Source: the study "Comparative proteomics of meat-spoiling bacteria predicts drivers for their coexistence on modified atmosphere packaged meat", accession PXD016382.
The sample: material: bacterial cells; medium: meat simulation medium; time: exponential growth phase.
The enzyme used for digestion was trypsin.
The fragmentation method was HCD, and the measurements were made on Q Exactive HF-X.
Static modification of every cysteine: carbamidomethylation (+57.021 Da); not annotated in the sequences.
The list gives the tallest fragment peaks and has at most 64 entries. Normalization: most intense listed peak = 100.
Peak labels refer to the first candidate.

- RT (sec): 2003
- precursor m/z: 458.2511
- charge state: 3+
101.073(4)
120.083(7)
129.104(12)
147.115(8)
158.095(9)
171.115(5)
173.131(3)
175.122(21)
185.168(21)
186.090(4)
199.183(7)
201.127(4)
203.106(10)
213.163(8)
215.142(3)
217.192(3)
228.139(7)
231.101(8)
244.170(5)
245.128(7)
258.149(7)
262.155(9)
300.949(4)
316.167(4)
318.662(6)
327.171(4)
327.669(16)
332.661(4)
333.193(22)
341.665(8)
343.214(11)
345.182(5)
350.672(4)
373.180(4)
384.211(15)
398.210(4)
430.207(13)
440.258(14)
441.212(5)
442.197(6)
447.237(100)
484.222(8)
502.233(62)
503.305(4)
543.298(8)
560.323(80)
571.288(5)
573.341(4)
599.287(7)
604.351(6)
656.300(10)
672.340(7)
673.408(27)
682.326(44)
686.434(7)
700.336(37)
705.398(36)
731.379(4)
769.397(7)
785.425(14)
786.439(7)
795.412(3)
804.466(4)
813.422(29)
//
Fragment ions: 175.12 = y1 +R, 262.16 = y2 +S, 333.19 = y3 +A, 447.24 = y4 +N, 560.32 = y5 +L, 673.41 = y6 +L, 502.23 = b4, 599.29 = b5 +P, 700.34 = b6 +T, 350.67 = b6(2+), 813.42 = b7 +L, 158.10 = y1-NH3, 245.13 = y2-NH3, 316.17 = y3-NH3, 430.21 = y4-NH3, 543.30 = y5-NH3, 484.22 = b4-H2O, 682.33 = b6-H2O, 341.67 = b6-H2O(2+), 795.41 = b7-H2O, 398.21 = b7-H2O(2+), 571.29 = a5, 672.34 = a6, 785.43 = a7, 186.09 = internal NA, 215.14 = internal TL, 228.14 = internal LN
Candidates:
1. ERTDPTLLNASR (0.99)
PTMs: none; Calculated mass: 1371.7106 Da; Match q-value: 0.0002; Source protein: Signal recognition particle protein (ffh, A0A1D2K7G6); Organism: Brochothrix thermosphacta; Residues whose order the peaks leave open: E1-D4